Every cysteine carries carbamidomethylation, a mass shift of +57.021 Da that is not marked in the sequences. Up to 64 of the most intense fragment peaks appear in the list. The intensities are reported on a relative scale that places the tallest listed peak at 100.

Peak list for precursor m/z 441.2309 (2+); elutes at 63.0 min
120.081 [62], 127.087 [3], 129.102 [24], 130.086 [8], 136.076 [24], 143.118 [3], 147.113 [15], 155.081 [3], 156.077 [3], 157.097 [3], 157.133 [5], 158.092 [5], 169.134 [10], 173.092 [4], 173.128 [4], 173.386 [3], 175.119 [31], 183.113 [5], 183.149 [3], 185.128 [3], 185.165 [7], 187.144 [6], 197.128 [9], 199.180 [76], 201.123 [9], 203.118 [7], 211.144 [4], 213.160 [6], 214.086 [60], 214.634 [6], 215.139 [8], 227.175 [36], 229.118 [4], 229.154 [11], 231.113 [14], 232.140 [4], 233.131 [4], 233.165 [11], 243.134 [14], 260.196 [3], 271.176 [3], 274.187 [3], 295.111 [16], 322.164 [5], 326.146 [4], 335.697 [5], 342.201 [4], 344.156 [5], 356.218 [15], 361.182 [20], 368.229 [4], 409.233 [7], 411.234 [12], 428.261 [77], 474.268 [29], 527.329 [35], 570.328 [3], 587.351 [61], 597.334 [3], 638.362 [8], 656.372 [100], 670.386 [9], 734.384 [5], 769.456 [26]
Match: FM(+15.99)IIGER - 50% / FM(+15.99)LLGER - 50%
Neutral mass: 880.447 Da
Peak identities under the best match:
immonium F: 120.08
y1-NH3: 158.09
y1: 175.12
b2-CH4SO: 231.11
b2: 295.11
y3-NH3: 344.16
y3: 361.18
precursor-CH4SO++: 409.23
y4: 474.27
y5-NH3: 570.33
y5: 587.35
y6-CH4SO: 670.39
y6: 734.38

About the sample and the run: Experimental condition: organism: human gut microbiota; material: fecal microbes (stool). For digestion, trypsin was used. Recorded with HCD fragmentation (instrument: Orbitrap Fusion).